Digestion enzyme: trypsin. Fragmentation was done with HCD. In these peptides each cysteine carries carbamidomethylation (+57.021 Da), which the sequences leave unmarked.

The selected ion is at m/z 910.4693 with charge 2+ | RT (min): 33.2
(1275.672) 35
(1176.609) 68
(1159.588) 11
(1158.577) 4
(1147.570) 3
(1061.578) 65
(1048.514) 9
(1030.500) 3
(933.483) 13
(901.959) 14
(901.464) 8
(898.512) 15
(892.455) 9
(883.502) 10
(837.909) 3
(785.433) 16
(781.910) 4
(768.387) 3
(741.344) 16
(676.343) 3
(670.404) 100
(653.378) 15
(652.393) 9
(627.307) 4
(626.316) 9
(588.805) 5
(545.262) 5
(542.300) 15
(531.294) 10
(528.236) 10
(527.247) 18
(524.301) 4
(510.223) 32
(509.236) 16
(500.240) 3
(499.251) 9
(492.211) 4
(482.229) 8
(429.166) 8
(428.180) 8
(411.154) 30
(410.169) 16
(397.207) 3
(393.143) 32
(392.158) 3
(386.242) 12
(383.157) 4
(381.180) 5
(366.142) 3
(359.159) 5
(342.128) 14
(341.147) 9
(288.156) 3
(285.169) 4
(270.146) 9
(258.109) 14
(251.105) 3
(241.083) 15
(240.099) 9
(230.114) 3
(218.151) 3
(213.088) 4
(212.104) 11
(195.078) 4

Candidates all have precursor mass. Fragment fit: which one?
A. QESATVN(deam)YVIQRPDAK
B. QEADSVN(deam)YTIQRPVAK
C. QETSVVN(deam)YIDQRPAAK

C fits best. For the b and y ions, the match counts are 3 for A, 3 for B and 14 for C.

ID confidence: 99%
What each peak is:
  218.151 y2
  230.114 a2
  240.099 b2-18
  241.083 b2-17
  258.109 b2
  270.146 int. TSV-18
  285.169 int. QR
  288.156 int. TSV
  341.147 b3-18
  342.128 b3-17
  359.159 b3
  386.242 y4
  428.180 b4-18
  429.166 b4-17
  527.247 b5-18
  528.236 b5-17
  531.294 y9(2+)
  545.262 b5
  588.805 y10(2+)
  626.316 b6-18
  627.307 b6-17
  653.378 y6-17
  670.404 y6
  741.344 b7-18
  781.910 y14(2+)
  785.433 y7
  898.512 y8
  901.464 precursor-18(2+)
  901.959 precursor-17(2+)
  1061.578 y9
  1159.588 y10-17
  1176.609 y10
  1275.672 y11